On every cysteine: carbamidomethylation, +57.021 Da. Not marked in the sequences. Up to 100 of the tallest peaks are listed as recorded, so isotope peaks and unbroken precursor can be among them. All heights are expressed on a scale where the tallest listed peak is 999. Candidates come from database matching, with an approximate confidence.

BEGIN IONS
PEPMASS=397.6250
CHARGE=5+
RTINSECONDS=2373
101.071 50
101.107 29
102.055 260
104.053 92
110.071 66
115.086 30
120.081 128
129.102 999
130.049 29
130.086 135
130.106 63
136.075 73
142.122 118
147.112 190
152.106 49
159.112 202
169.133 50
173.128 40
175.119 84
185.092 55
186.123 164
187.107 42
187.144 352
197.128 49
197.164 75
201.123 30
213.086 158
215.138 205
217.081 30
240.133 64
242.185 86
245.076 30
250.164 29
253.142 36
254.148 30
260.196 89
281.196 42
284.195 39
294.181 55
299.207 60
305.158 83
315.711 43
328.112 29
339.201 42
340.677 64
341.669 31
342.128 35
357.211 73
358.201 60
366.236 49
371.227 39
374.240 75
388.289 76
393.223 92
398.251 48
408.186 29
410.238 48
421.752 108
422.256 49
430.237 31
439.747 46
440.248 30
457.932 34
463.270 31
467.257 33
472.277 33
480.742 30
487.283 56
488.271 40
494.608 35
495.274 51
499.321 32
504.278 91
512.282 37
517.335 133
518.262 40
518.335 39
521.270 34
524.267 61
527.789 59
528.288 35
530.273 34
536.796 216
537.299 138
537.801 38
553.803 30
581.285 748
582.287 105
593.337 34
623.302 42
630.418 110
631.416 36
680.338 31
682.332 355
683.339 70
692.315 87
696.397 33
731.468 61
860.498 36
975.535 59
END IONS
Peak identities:
129.10 → y1-H2O
102.06 → immonium E
536.80 → y9 2+
147.11 → y1
537.30 → y9 2+ iso1
130.09 → y1-NH3
517.34 → y4
630.42 → y5
421.75 → y7-H2O 2+
260.20 → y2
242.19 → b2
388.29 → y3
357.21 → b3
130.11 → y1-H2O iso1
731.47 → y6
299.21 → int. GKI
358.20 → y9 3+
975.54 → y8
527.79 → y9-H2O 2+
101.07 → immonium Q
422.26 → y7-H2O 2+ iso1
366.24 → y6 2+
315.71 → y5 2+
339.20 → b3-H2O
488.27 → y8 2+
371.23 → int. LEK
518.34 → y4 iso1
537.80 → y9 2+ iso2
631.42 → y5 iso1
860.50 → y7
528.29 → y9-H2O 2+ iso1
342.13 → int. PDE
593.34 → y10 2+
472.28 → int. TLEK
467.26 → b4-H2O
499.32 → y4-H2O
553.80 → b10-H2O 2+
101.11 → a1
250.16 → y4-H2O 2+
Best candidate: KIDQEGKIPDETLEKLK
P(correct): 99%
Monoisotopic mass: 1983.0888 Da; Precursor error: -0.1 ppm; Share of listed intensity explained: 43%

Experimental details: Sample from Homo sapiens. Sample conditions: material: ejaculated spermatozoa. Protein digestion was performed with trypsin. The peptide ions were fragmented by HCD.